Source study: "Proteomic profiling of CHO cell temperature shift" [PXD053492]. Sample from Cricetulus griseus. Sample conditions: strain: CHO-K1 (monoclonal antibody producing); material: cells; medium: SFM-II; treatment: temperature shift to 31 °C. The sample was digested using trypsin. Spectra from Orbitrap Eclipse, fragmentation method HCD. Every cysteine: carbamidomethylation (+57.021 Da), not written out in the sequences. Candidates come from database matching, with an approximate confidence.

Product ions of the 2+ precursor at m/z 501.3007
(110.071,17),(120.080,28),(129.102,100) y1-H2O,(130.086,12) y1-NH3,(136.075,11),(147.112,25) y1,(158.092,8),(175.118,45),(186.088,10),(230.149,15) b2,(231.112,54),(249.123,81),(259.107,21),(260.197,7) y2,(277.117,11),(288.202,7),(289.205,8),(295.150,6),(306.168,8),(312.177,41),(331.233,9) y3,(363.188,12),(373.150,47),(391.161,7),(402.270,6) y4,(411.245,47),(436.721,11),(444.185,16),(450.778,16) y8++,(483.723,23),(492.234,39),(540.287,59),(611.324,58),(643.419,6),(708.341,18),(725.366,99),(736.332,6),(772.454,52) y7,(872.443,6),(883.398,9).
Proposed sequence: TKEQLAALK, probability 99%
Elemental formula: C44H80N12O14 | Calculated monoisotopic mass: 1000.5917 Da | Share of listed intensity explained: 23% | Cleavages seen: 6 of 8 | Residues whose order the peaks leave open: E3-L5
Probably co-isolated: EFNAEVHR [z=2] - 175.118 -> y1, 277.117 -> b2, 312.177 -> y2, 391.161 -> b3, 411.245 -> y3, 540.287 -> y4, 611.324 -> y5, 725.366 -> y6